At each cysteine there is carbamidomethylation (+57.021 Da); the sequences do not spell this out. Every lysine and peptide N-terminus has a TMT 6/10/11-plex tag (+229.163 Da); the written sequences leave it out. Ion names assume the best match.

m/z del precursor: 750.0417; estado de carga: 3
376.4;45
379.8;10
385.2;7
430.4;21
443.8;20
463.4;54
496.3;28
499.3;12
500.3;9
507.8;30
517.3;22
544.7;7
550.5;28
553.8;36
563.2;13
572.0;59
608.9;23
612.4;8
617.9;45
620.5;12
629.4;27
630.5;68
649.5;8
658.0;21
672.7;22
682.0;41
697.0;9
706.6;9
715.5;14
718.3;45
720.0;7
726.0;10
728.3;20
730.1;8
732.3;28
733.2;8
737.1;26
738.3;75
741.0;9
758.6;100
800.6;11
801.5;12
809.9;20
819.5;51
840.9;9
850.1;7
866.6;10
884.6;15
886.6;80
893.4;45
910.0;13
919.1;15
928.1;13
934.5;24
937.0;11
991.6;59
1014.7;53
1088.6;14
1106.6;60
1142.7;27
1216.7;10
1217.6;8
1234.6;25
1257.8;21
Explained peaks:
mz,ion
376.4,y1 +K
463.4,y2 +S
550.5,y3 +S
819.5,y6 +N(-17.03)GD
934.5,y7 +D
991.6,y8 +G
496.3,y8^2
1106.6,y9 +D
553.8,y9^2
1234.6,y10 +Q
617.9,y10^2
682.0,y11^2 +Q
809.9,y13^2 +QQ
866.6,y14^2 +L
910.0,y15^2 +S
430.4,b2 +SL
517.3,b3 +S
630.5,b4 +L
758.6,b5 +Q
886.6,b6 +Q
1014.7,b7 +Q
1142.7,b8 +Q
572.0,b8^2
1257.8,b9 +D
629.4,b9^2
658.0,b10^2 +G
715.5,b11^2 +D
850.1,b14^2 +N(-17.03)GD
893.4,b15^2 +S
937.0,b16^2 +S
1088.6,y9-18
544.7,y9-18^2
737.1,y12-18^2
620.5,b9-18^2
706.6,b11-18^2
840.9,b14-18^2
884.6,b15-18^2
928.1,b16-18^2
Proposed peptides:
1. SLSLQQQQDGDN(-17.03)GDSSK | 70%
2. something else | 30%
Measured neutral mass: 2247.103 Da

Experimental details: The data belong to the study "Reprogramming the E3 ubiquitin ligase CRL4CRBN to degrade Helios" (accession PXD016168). The sample under study is from Homo sapiens. Sample conditions: run type: fraction series; strain: Jurkat; material: cells; health: T-cell acute lymphoblastic leukemia cell line; time: 4 hours; tmt channels: vehicle (DMSO) x3, ALV1 1 µM, ALV2 1 µM; fraction: 17. Proteins were subjected to digestion with trypsin. Acquisition details: instrument Orbitrap Fusion Lumos, fragmentation CID. Fragment tolerance: 0.5 m/z.